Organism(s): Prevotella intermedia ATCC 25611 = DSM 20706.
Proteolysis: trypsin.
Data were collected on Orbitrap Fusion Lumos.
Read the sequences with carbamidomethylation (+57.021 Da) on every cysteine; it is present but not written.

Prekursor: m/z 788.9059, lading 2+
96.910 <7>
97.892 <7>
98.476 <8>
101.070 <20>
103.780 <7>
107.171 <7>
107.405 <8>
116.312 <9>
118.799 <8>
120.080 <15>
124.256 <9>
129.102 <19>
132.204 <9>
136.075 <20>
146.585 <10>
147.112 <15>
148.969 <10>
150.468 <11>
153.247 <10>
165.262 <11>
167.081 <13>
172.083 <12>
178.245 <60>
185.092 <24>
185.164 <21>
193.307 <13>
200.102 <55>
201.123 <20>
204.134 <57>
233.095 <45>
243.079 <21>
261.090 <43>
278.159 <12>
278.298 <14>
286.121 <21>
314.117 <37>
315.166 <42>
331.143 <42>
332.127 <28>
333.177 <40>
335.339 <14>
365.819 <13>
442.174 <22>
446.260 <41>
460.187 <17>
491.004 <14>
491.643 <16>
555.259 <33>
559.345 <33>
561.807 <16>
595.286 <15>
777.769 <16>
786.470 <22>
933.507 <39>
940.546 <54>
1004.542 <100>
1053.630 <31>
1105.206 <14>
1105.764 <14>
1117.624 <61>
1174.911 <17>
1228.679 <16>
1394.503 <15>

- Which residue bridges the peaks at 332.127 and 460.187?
  The separation is 128.060, consistent with glutamine (Q) at residue mass 128.059.

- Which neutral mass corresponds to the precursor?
  1575.797 Da, which is the difference m/z − 1.00728 multiplied by 2.

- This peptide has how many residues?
  14 residues long.

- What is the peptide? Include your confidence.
  EMAQLAM(+15.99)NLLLEGK
Certainty: almost certain, 99%
Not ruled out: nothing close

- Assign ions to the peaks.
  147.112 y(1) | 204.134 y(2) | 333.177 y(3) | 446.260 y(4) | 559.345 y(5) | 786.470 y(7) | 933.507 y(8) | 1004.542 y(9) | 1117.624 y(10) | 261.090 b(2) | 332.127 b(3) | 460.187 b(4) | 129.102 y(1)-H2O | 315.166 y(3)-H2O | 940.546 y(9)-CH4SO | 1053.630 y(10)-CH4SO | 243.079 b(2)-H2O | 314.117 b(3)-H2O | 442.174 b(4)-H2O | 555.259 b(5)-H2O | 233.095 a(2) | 200.102 internal-AQ | 331.143 internal-MAQ | 101.070 imm(Q)

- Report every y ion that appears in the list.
  y1, y2, y3, y4, y5, y7, y8, y9 and y10.